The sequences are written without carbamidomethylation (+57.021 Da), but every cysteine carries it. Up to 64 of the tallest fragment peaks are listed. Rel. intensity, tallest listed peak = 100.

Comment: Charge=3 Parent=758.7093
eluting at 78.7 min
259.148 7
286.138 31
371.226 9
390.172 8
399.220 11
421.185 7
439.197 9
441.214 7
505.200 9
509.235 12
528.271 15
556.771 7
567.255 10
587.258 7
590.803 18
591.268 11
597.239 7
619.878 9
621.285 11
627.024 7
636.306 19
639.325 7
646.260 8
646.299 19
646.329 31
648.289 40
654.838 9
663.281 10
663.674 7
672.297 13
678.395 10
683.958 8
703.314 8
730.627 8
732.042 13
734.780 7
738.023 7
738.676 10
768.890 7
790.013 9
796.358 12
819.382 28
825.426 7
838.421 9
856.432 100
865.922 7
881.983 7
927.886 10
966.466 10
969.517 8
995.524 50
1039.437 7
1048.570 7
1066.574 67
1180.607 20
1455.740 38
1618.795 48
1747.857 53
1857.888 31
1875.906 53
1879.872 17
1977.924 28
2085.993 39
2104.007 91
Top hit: AVDLEQYFQNPLPLHCTTK [confident, 99%]
Mods: only the fixed ones
Monoisotopic mass: 2273.1151 Da
Intensity explained: 64%
Cleavages seen: 13 of 18
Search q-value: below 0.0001
Observed mass: 2273.106 Da
Order not shown by the fragments: A1-V2, P13-L14, C16-K19
Assignments: 286.138 [b3] | 371.226 [a4] | 399.220 [b4] | 439.197 [int. QYF] | 509.235 [y4] | 528.271 [b5] | 567.255 [int. QYFQ] | 590.803 [y10^2] | 646.299 [y5] | 646.329 [y11-NH3^2] | 654.838 [y11^2] | 819.382 [b7] | 838.421 [y7-H2O] | 856.432 [y7] | 966.466 [b8] | 969.517 [y8] | 1048.570 [y9-H2O] | 1066.574 [y9] | 1180.607 [y10] | 1455.740 [y12] | 1618.795 [y13] | 1747.857 [b15-H2O] | 1857.888 [y15-H2O] | 1875.906 [y15] | 2085.993 [y17-H2O] | 2104.007 [y17]

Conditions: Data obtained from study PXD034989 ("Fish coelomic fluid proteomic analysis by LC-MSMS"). Proteolytic enzyme: trypsin. Data were collected on timsTOF Pro.